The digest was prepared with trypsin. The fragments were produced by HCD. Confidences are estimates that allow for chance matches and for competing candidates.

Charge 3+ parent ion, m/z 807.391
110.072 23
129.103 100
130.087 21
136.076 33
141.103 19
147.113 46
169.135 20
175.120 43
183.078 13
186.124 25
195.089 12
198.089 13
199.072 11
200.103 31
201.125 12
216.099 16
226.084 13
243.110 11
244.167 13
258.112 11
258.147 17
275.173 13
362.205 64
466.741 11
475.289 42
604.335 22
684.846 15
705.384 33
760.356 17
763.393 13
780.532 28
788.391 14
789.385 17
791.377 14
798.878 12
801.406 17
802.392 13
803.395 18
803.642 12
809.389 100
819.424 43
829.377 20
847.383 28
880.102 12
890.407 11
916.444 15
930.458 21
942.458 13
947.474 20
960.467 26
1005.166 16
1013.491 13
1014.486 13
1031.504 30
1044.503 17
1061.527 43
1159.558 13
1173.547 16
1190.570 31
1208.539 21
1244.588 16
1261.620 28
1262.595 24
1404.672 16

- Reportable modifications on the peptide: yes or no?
  No, nothing to report.

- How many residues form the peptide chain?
  The peptide is 22 residues long.

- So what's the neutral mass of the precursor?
  (m/z − 1.00728) × 3 = 2419.151 Da.

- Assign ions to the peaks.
  y1 +K (147.113), y2 +Q (275.173), y3 +S (362.205), y4 +L (475.289), y5 +E (604.335), y6 +T (705.384), y7 +N (819.424), y8 +Q (947.474), y9 +N (1061.527), y10 +E (1190.570), y11 +A (1261.620), y21^3+ (788.391), b2 +GK (186.124), b7 (760.356), b8 +S (847.383), b9 +L (960.467), b10 +A (1031.504), b11 +Q (1159.558), y1-18 (129.103), y1-17 (130.087), y2-17 (258.147), y7-18 (801.406), y7-17 (802.392), y8-17 (930.458), y9-17 (1044.503), y10-17 (1173.547), y11-17 (1244.588), b8-18 (829.377), b9-18 (942.458), b10-18 (1013.491), b10-17 (1014.486), int. NT-18 (198.089), int. AQ (200.103), int. SL (201.125), int. NT (216.099), int. NQ (243.110), int. QE (258.112)

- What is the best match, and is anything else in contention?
  GKQESTESLAQAENQNTELSQK
Est. probability: 99%